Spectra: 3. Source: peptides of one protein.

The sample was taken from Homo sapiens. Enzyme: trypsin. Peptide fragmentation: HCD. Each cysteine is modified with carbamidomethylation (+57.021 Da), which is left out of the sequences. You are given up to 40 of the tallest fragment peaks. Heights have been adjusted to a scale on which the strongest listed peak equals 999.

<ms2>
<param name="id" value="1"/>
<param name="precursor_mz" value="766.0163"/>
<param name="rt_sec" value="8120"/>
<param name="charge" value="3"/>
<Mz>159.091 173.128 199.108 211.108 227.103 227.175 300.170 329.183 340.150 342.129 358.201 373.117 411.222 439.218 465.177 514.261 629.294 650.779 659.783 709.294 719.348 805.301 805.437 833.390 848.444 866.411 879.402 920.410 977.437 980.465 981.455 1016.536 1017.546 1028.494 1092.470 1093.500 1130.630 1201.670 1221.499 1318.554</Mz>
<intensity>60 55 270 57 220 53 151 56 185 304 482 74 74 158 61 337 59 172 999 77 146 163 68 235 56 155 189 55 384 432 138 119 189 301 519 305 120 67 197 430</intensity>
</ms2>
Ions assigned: 514.261 -> y4 | 629.294 -> y5 | 833.390 -> y7 | 920.410 -> y8 | 977.437 -> y9 | 1092.470 -> y10 | 1221.499 -> y11 | 1318.554 -> y12 | 659.783 -> y12(2+) | 300.170 -> b2 | 709.294 -> b5 | 879.402 -> b7 | 650.779 -> y12-H2O(2+) | 199.108 -> internal PE-CO | 227.103 -> internal PE | 342.129 -> internal PED | 465.177 -> internal WYD | 159.091 -> W immonium
Possible peptides:
#1 LWYDMLGVPEDGSGFDYGFK (prob. 99%)

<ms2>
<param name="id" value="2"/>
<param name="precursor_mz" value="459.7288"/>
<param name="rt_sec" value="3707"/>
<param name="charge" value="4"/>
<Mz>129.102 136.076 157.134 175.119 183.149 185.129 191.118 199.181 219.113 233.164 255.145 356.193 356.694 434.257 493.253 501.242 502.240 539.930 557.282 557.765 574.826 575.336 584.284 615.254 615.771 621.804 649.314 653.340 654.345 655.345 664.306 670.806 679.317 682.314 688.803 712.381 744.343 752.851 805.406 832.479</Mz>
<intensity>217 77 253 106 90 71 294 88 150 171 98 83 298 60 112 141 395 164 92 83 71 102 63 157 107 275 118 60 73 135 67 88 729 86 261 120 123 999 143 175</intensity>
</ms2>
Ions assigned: 434.257 -> y3 | 493.253 -> y7(2+) | 557.282 -> y8(2+) | 621.804 -> y9(2+) | 679.317 -> y10(2+) | 752.851 -> y11(2+) | 502.240 -> y11(3+) | 539.930 -> y12(3+) | 219.113 -> b2 | 129.102 -> y1-H2O | 670.806 -> y10-NH3(2+) | 744.343 -> y11-NH3(2+) | 191.118 -> a2 | 157.134 -> internal AL-CO | 185.129 -> internal AL
Possible peptides:
#1 FALFDEQHREEMRK (prob. 99%)

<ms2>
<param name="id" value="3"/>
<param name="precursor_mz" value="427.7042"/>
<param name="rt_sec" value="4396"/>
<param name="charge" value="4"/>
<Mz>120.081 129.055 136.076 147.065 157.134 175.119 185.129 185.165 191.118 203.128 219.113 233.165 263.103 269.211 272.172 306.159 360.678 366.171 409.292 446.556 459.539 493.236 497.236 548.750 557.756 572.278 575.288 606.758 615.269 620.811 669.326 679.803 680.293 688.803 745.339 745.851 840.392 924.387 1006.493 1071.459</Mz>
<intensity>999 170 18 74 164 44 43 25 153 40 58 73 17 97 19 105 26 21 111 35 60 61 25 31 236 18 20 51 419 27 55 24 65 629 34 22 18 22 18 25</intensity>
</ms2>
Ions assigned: 175.119 -> y1 | 306.159 -> y2 | 360.678 -> y5(2+) | 493.236 -> y7(2+) | 557.756 -> y8(2+) | 615.269 -> y9(2+) | 688.803 -> y10(2+) | 459.539 -> y10(3+) | 745.339 -> y11(2+) | 497.236 -> y11(3+) | 219.113 -> b2 | 548.750 -> y8-H2O(2+) | 606.758 -> y9-NH3(2+) | 679.803 -> y10-H2O(2+) | 680.293 -> y10-NH3(2+) | 191.118 -> a2 | 157.134 -> internal AL-CO | 185.129 -> internal AL | 263.103 -> internal FD | 120.081 -> F immonium
Possible peptides:
#1 FALFDEQHREEMR (prob. 99%)

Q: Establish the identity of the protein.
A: Transcription initiation factor TFIID subunit 1 (TAF1, P21675).